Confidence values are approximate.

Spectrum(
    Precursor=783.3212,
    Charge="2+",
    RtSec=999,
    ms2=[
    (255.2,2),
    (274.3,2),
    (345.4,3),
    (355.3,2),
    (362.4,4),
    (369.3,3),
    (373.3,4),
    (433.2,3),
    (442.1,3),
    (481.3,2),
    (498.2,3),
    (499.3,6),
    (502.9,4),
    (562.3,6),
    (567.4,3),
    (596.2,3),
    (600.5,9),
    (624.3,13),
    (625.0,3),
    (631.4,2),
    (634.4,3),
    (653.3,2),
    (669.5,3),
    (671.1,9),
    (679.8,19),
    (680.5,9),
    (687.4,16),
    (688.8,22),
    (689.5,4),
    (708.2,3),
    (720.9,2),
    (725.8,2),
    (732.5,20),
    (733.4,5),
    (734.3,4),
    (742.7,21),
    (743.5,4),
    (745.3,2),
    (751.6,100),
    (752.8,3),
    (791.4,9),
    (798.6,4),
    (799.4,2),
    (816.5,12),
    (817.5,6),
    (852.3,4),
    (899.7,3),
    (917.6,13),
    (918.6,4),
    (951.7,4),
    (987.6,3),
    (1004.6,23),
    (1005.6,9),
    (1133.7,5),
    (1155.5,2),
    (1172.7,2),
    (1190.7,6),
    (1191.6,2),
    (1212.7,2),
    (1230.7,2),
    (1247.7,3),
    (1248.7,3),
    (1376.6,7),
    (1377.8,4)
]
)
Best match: [+42.0106]-M[+15.9949]EGGESTESTHNTK 0.99
Mods: acetylation on the N-terminus and oxidation on M1; Error: -2.1 ppm; Intensity explained: 44%; Backbone bonds with an ion: 11 of 13; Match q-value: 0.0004
Annotated peaks:
362.4,y3
499.3,y4
600.5,y5
687.4,y6
816.5,y7
917.6,y8
1004.6,y9
502.9,y9^2
1133.7,y10
567.4,y10^2
1190.7,y11
1247.7,y12
624.3,y12^2
688.8,y13^2
433.2,b4
562.3,b5
345.4,y3-NH3
669.5,y6-H2O
798.6,y7-H2O
899.7,y8-H2O
987.6,y9-NH3
1172.7,y11-H2O
679.8,y13-H2O^2
817.5,y7+i
918.6,y8+i
1005.6,y9+i
1191.6,y11+i

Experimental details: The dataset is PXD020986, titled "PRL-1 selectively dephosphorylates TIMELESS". The sample originates from Drosophila melanogaster. tagged TIM or PER with kinases, plus PRL-1 or PRL-1 dsRNA. Sample details: strain: S2; material: cells, immunoprecipitated gel band. The enzyme used for digestion was trypsin. Note that the data were acquired on LTQ Orbitrap Elite with CID fragmentation. Fragment m/z values are accurate only to about 0.5.